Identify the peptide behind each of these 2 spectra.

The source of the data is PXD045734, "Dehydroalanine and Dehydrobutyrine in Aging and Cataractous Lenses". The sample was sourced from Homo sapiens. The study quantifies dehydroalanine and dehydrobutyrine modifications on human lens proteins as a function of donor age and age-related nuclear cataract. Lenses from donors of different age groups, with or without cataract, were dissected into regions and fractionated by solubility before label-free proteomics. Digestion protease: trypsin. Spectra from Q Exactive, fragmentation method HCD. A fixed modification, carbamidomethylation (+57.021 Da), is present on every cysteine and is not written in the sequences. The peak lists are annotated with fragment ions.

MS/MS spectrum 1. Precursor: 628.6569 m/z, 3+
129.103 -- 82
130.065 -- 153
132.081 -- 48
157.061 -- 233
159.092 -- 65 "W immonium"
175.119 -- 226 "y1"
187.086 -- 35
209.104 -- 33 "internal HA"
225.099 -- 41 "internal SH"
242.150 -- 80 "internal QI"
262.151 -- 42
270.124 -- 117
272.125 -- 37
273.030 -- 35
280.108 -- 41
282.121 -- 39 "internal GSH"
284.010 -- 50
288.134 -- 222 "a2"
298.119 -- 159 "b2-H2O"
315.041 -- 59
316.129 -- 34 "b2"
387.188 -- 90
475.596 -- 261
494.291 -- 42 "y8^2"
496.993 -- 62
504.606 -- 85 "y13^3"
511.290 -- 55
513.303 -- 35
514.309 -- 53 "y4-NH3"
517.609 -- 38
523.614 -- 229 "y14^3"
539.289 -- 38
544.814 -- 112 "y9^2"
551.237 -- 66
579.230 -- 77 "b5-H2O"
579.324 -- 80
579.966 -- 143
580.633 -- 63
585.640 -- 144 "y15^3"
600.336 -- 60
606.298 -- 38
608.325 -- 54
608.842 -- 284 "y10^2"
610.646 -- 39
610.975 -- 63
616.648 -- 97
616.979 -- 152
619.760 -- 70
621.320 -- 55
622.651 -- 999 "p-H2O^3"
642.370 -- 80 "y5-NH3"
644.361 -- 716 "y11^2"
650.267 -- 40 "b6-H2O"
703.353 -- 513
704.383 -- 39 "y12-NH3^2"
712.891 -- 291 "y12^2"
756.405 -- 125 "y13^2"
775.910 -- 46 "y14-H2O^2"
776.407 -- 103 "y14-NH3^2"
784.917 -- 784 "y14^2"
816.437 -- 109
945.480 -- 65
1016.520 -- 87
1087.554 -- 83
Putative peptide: EWGSHAQTSQIQSIRR (99%)
Mods: none | Matched intensity: 61% | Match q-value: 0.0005

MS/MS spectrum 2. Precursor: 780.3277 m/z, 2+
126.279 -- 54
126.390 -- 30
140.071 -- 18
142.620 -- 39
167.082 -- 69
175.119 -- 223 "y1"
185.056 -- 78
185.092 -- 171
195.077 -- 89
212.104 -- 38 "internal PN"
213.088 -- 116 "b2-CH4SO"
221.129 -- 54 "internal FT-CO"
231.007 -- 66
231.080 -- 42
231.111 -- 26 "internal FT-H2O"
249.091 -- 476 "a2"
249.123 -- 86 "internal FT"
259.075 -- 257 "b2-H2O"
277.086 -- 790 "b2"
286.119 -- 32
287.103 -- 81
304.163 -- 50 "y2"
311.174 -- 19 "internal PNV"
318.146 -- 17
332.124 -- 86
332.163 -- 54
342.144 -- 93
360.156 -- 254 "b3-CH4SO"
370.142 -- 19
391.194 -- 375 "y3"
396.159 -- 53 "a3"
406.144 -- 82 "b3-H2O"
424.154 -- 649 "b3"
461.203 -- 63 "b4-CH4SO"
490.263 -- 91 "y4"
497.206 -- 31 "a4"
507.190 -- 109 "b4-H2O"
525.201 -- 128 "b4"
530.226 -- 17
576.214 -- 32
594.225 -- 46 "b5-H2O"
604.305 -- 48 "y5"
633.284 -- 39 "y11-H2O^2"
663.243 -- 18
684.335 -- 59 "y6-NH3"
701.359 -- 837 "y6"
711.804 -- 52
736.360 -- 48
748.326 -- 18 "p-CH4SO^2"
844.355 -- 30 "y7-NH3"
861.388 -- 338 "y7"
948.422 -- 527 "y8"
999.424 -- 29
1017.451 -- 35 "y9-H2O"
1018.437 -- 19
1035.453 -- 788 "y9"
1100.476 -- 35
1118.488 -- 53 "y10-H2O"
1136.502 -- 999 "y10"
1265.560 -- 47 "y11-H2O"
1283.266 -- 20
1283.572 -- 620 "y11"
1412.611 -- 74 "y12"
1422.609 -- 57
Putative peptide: M(+15.99)EFTSSCPNVSER (99%)
Mods: oxidation on M1 | Matched intensity: 86% | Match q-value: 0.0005